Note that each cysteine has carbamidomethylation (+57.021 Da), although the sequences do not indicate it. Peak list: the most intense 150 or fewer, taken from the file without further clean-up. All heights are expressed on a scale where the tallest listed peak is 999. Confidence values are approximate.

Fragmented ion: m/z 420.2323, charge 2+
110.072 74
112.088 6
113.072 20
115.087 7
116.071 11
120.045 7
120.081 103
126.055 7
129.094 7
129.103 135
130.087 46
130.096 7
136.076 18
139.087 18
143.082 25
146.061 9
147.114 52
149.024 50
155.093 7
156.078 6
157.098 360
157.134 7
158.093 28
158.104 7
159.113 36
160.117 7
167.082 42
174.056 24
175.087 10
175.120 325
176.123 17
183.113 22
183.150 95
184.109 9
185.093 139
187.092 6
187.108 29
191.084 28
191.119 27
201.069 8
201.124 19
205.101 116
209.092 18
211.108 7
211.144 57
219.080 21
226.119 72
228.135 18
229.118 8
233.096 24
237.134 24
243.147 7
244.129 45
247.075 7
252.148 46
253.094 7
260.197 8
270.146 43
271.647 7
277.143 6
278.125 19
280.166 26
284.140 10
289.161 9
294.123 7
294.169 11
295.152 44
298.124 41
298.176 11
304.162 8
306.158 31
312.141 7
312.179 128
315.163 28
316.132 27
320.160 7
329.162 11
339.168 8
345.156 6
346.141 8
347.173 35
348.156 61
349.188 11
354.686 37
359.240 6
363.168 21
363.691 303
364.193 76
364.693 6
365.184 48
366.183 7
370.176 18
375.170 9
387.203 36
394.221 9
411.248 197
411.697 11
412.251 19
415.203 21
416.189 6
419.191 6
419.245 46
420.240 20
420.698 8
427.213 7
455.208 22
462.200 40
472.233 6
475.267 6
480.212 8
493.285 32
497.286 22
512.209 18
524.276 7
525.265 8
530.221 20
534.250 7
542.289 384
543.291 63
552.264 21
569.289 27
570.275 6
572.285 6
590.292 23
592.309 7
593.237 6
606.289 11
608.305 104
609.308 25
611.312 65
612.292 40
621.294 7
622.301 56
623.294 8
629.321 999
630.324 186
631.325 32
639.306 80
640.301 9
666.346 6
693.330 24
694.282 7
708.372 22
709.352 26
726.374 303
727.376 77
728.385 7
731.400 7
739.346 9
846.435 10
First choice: LPSMVHR (99%)
Modified residues: none
Elemental formula: C36H62N12O9S
Monoisotopic mass: 838.4483 Da
Precursor error: +2.0 ppm
Cleavages seen: 6 of 6
Protein: ADP-ribosylation factor GTPase-activating protein 1 (ARFGAP1, Q8N6T3)
Observed mass: 838.450 Da
Stretches of unproven order: none
Peak assignments: [(110.07, "imm(H)"), (112.09, "imm(R-NH3)"), (157.10, "internal-PS-CO"), (158.09, "y1-NH3"), (167.08, "internal-PS-H2O"), (175.12, "y1"), (176.12, "y1 isotope"), (183.15, "a2"), (185.09, "internal-PS"), (191.08, "internal-SM-CO"), (201.07, "internal-SM-H2O"), (211.14, "b2"), (219.08, "internal-SM"), (237.13, "internal-VH"), (271.65, "y4++"), (280.17, "b3-H2O"), (294.17, "y2-H2O"), (295.15, "y2-NH3"), (298.12, "internal-PSM-H2O"), (298.18, "b3"), (306.16, "y5-H2O++"), (312.18, "y2"), (315.16, "y5++"), (316.13, "internal-PSM"), (354.69, "y6-H2O++"), (363.69, "y6++"), (364.19, "y6++ isotope"), (364.69, "y6++ 2nd isotope"), (394.22, "y3-NH3"), (411.25, "y3"), (412.25, "y3 isotope"), (415.20, "internal-PSMV"), (455.21, "internal-SMVH"), (524.28, "y4-H2O"), (525.27, "y4-NH3"), (542.29, "y4"), (543.29, "y4 isotope"), (552.26, "internal-PSMVH"), (611.31, "y5-H2O"), (612.29, "y5-NH3"), (629.32, "y5"), (630.32, "y5 isotope"), (631.33, "y5 2nd isotope"), (709.35, "y6-NH3"), (726.37, "y6"), (727.38, "y6 isotope"), (728.39, "y6 2nd isotope")]

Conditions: The sample analysed here came from Homo sapiens. Fragmentation used: HCD.